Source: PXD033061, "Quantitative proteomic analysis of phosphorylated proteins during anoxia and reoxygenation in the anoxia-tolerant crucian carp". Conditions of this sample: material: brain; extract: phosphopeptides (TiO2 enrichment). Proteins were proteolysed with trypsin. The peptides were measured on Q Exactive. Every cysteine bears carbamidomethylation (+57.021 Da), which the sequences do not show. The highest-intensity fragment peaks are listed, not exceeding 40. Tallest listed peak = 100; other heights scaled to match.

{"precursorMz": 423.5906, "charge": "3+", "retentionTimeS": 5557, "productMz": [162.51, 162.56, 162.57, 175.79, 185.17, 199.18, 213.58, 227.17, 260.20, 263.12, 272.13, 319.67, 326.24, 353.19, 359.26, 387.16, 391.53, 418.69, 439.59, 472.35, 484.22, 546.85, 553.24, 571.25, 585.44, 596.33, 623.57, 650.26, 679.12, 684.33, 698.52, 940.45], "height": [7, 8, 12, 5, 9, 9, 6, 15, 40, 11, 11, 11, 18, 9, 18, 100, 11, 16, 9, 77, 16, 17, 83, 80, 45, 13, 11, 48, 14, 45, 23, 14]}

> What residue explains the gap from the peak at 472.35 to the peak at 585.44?
The gap amounts to 113.09; the matching residue is leucine or isoleucine (L/I) at residue mass 113.08.

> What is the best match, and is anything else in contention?
RDDPSLLLVLK
Confidence in the match: confident

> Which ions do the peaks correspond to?
internal-LL-CO 199.18
internal-LL 227.17
y2 260.20
b2 272.13
internal-LLV 326.24
y3 359.26
b3 387.16
y4 472.35
b4 484.22
b5-H2O 553.24
b5 571.25
y5 585.44
b6 684.33
y6 698.52

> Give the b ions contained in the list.
b2, b3, b4, b5 and b6.

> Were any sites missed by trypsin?
The number of missed sites is 1: after R1.